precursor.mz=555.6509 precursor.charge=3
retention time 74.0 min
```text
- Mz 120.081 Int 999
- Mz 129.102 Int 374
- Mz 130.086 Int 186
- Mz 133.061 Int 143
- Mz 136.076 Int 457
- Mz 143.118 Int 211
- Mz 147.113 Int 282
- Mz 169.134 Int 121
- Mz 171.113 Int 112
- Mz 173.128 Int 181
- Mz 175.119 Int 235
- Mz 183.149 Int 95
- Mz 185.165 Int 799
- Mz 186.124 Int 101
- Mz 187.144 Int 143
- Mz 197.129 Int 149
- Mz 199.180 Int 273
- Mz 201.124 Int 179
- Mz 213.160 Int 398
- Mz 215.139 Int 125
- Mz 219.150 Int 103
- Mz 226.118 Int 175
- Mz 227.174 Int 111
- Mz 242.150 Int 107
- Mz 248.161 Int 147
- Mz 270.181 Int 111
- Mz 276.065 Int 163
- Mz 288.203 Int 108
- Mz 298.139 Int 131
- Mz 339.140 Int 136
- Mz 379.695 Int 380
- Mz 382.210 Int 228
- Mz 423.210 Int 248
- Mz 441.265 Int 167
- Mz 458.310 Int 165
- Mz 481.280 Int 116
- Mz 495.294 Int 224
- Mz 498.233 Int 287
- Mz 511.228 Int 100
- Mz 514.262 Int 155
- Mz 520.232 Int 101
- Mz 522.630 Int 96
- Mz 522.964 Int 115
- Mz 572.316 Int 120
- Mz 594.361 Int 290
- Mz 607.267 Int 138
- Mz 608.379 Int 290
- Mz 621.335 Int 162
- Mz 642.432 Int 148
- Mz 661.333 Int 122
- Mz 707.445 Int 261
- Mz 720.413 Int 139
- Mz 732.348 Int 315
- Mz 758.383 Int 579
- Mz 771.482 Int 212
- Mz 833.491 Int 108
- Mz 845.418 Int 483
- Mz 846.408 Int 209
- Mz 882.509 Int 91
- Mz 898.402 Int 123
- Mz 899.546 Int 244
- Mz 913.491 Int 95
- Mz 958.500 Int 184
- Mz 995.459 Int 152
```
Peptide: VPQGVILLSPFHETK [confident]
Formula: C78H125N19O21
Precursor mass error: +0.7 ppm
Explained intensity: 46%
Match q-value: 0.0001
Taxon: Giardia intestinalis
Precursor neutral mass: 1663.931 Da
Stretches of unproven order: Q3-G4, H12-E13
Ion assignments:
| m/z | ion |
|---|---|
| 147.113 | y1 |
| 248.161 | y2 |
| 514.262 | y4 |
| 661.333 | y5 |
| 758.383 | y6 |
| 379.695 | y6^2 |
| 845.418 | y7 |
| 423.210 | y7^2 |
| 958.500 | y8 |
| 522.630 | y14^3 |
| 197.129 | b2 |
| 382.210 | b4 |
| 481.280 | b5 |
| 594.361 | b6 |
| 707.445 | b7 |
| 129.102 | y1-H2O |
| 130.086 | y1-NH3 |
| 169.134 | a2 |
| 270.181 | internal-GVI |
| 495.294 | internal-PQGVI |
| 511.228 | internal-PFHE |
| 608.379 | internal-PQGVIL |
| 120.081 | imm F |
| 522.964 | y14^3+i |

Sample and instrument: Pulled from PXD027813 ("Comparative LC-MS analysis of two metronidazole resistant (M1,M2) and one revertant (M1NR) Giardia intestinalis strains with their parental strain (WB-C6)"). The material is from Giardia lamblia ATCC 50803. Sample conditions: material: trophozoite cells; medium: TYI-S-33; strain: WB-C6; genotype: parental, metronidazole sensitive. The peptides result from digestion with trypsin. Setup: Q Exactive Plus, HCD.